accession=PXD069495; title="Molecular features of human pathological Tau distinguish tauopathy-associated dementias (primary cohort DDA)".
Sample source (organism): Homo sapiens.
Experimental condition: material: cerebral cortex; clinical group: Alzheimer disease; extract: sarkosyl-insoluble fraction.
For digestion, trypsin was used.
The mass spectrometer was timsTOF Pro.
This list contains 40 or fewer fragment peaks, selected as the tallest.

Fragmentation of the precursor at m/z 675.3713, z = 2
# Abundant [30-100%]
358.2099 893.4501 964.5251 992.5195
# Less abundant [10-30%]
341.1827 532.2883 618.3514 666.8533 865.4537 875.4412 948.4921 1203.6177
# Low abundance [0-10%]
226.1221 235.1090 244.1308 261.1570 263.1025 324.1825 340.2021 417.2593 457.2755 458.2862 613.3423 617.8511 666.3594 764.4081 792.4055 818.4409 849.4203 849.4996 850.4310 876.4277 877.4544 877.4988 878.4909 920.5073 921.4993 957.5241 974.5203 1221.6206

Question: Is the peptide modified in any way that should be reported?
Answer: The answer is no.

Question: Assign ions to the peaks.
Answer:
* 261.16 = y2
* 358.21 = y3
* 457.28 = y4
* 818.44 = y7
* 617.85 = y10²⁺
* 263.10 = b2
* 532.29 = b4
* 792.41 = b6
* 893.45 = b7
* 992.52 = b8
* 1203.62 = b10
* 244.13 = y2-NH3
* 341.18 = y3-NH3
* 957.52 = y8-NH3
* 875.44 = b7-H2O
* 876.43 = b7-NH3
* 235.11 = a2
* 764.41 = a6
* 865.45 = a7
* 964.53 = a8
* 666.36 = p-H2O²⁺
* 666.85 = p-NH3²⁺
* 417.26 = internal FLR

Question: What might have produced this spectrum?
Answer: DFLRPYTVPNK
Est. probability: 99%

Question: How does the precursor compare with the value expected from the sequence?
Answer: Theoretical m/z = 675.3642, thus error = +10.4 ppm.

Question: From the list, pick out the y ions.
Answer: y2, y3, y4, y7 and y10.